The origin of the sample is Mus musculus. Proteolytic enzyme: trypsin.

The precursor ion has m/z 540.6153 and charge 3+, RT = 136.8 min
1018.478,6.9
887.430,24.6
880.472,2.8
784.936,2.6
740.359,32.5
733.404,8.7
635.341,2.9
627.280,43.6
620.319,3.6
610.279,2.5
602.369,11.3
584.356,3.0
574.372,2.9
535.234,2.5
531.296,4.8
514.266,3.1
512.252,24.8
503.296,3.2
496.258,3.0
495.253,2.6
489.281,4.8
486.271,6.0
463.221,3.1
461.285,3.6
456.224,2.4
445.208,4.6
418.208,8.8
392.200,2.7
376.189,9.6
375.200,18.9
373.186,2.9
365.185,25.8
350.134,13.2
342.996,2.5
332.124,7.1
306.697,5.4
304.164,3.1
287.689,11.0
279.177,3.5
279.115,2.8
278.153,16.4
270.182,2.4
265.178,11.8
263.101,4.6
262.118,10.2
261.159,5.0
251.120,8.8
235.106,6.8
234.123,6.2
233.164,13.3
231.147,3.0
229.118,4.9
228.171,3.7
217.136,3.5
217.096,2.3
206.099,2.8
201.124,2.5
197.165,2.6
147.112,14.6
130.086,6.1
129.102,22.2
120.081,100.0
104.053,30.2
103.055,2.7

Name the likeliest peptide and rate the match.
- VKNFLMFLDFSMK	99%

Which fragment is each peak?
y1 = 147.112; y2 = 278.153; y3 = 365.185; y4 = 512.252; y5 = 627.280; y6 = 740.359; y7 = 887.430; y8 = 1018.478; b2 = 228.171; b4 = 489.281; b5 = 602.369; b6 = 733.404; b7 = 880.472; y1-H2O = 129.102; y1-NH3 = 130.086; b5-H2O = 584.356; a4 = 461.285; a5 = 574.372; int(LD-CO) = 201.124; int(FS-H2O) = 217.096; int(LD) = 229.118; int(FL-CO) = 233.164; int(NF-CO) = 234.123; int(FS) = 235.106; int(MF-CO) = 251.120; int(FL) = 261.159; int(NF) = 262.118; int(DF) = 263.101; int(MF) = 279.115; int(DFS-H2O) = 332.124; int(DFS) = 350.134; int(NFL) = 375.200; int(FLD) = 376.189; int(FLM) = 392.200; int(LDFS) = 463.221; int(KNFL) = 503.296; Imm-M = 104.053; Imm-F = 120.081